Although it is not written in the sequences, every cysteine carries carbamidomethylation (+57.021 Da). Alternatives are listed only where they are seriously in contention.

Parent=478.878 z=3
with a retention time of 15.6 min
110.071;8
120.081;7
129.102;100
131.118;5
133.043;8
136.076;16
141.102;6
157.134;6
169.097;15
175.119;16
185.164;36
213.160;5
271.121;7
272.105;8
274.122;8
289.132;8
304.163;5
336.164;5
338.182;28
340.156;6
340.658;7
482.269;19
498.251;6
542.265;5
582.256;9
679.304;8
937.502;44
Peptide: TKYDM[+15.9949]TPEDYR 90%
Formula: C61H91N15O23S
Intensity explained: 20%
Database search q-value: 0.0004
Source protein: ROS/MUCR transcriptional regulator MucR2 (mucR2, A0A0H3C684)
Residues: 88-98
Protein's organism: Caulobacter vibrioides
Neutral mass: 1433.612 Da
Peak annotations: y2+ at 338.18 | y1+ at 175.12 | immonium Y at 136.08 | y4+ at 582.26 | y5+ at 679.30 | y5++ at 340.16

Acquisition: The material is from Caulobacter vibrioides. Conditions of this sample: strain: NA1000 derivative; material: cells; extract: anti-FLAG co-immunoprecipitation after formaldehyde crosslinking. The digestion used trypsin. Fragmentation was carried out by HCD, with Q Exactive Plus as the instrument.